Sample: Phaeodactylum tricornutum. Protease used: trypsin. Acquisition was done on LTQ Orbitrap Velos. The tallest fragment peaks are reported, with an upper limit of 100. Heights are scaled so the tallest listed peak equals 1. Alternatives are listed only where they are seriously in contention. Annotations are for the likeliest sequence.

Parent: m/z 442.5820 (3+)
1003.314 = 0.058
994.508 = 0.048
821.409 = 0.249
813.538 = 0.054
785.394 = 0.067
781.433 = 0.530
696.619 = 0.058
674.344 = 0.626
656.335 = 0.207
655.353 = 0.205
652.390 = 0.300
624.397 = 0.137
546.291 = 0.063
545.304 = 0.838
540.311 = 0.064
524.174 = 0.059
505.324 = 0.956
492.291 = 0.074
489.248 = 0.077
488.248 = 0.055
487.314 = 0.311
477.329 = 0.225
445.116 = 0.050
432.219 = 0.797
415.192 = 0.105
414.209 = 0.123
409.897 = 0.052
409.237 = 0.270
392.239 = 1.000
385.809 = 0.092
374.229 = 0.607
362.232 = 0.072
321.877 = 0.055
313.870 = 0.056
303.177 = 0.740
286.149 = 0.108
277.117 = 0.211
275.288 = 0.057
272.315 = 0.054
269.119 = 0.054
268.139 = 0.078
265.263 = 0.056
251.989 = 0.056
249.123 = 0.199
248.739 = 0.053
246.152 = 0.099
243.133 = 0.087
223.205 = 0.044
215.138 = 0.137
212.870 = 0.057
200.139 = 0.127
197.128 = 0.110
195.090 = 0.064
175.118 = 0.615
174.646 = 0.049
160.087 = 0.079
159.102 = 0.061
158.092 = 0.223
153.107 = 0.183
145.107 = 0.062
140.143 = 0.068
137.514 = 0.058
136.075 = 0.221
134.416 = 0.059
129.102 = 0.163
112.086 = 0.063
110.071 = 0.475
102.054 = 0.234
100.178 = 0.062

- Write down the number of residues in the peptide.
  It contains 9 residues.

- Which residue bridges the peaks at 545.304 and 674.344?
  Subtraction gives 129.040, which matches the residue mass of glutamate (E) (129.043).

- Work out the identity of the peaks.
  175.118 is y1; 246.152 is y2; 303.177 is y3; 432.219 is y4; 545.304 is y5; 674.344 is y6; 821.409 is y7; 392.239 is b1; 505.324 is b2; 652.390 is b3; 781.433 is b4; 158.092 is y1-NH3; 286.149 is y3-NH3; 414.209 is y4-H2O; 415.192 is y4-NH3; 656.335 is y6-H2O; 487.314 is b2-H2O; 477.329 is a2; 624.397 is a3; 215.138 is internal-EI-CO; 243.133 is internal-EI; 249.123 is internal-FE-CO; 277.117 is internal-FE; 102.054 is immonium E; 112.086 is immonium R-NH3

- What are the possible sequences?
  1. (+304.21)-SIFEIEGAR | almost certain

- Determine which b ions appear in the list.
  b1, b2, b3 and b4.

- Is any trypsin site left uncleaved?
  No missed sites.